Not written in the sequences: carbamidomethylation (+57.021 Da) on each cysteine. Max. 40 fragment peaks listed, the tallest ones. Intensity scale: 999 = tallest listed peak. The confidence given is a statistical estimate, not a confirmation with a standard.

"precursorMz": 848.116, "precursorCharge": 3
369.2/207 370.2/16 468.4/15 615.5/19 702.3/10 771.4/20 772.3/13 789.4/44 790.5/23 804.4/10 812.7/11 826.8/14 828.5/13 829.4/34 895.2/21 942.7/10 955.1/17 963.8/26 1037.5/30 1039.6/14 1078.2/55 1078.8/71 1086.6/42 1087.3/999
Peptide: DLHVPIPAVAEM(ox)NPNVNVFVPPR selected as M+1, probability 60%; DLHVPIPAVAEM(ox)NPNVN(deam)VFVPPR, probability 10%; DLHVPIPAVAEM(ox)NPN(deam)VNVFVPPR, probability 10%
Neutral mass: 2541.326 Da (M+1 peak)
Annotated peaks for the leading candidate:
y3+	369.2
y3+ isotope	370.2
b19++	1037.5
b20-H2O++	1078.2
b20++	1087.3

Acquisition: Proteins were digested with trypsin. MS/MS on LTQ Orbitrap, fragmentation by CID. Fragment m/z values are accurate only to about 0.5.